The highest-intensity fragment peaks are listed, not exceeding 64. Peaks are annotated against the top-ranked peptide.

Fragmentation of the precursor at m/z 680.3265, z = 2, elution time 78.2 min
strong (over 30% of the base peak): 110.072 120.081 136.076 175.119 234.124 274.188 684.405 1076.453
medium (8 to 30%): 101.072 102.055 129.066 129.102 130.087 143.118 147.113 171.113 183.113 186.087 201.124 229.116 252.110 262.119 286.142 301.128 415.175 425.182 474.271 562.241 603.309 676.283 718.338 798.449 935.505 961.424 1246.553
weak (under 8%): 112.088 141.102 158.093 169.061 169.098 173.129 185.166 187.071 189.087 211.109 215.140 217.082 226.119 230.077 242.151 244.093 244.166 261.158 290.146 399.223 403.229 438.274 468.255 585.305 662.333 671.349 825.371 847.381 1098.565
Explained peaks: 102.06 imm(E), 112.09 imm(R-NH3), 143.12 a2, 158.09 y1-NH3, 171.11 b2, 175.12 y1, 286.14 internal GID, 290.15 y2, 399.22 b4, 403.23 y3, 474.27 y4, 585.31 y5-H2O, 603.31 y5, 718.34 y6, 847.38 y7, 961.42 y8, 1076.45 y9, 1246.55 y11
Candidate sequences:
* LGIDNEDEALDR (0.99)
Chemical formula: C55H90N16O24
Theoretical neutral mass: 1358.6314 Da
Order not fixed by the main ion series: none
Apparently also in the isolation window: NFYHNPVVDVR, 2+, precursor 680.35. Ions: 262.12 b2, 274.19 y2, 425.18 b3, 562.24 b4, 676.28 b5, 684.41 y6, 798.45 y7, 935.51 y8, 1098.57 y9

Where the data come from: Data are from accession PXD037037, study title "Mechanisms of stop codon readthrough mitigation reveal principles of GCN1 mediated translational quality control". The study's record names Caenorhabditis elegans and Homo sapiens. Protease used: trypsin. The instrument in this experiment was Q Exactive HF; ions were fragmented by HCD.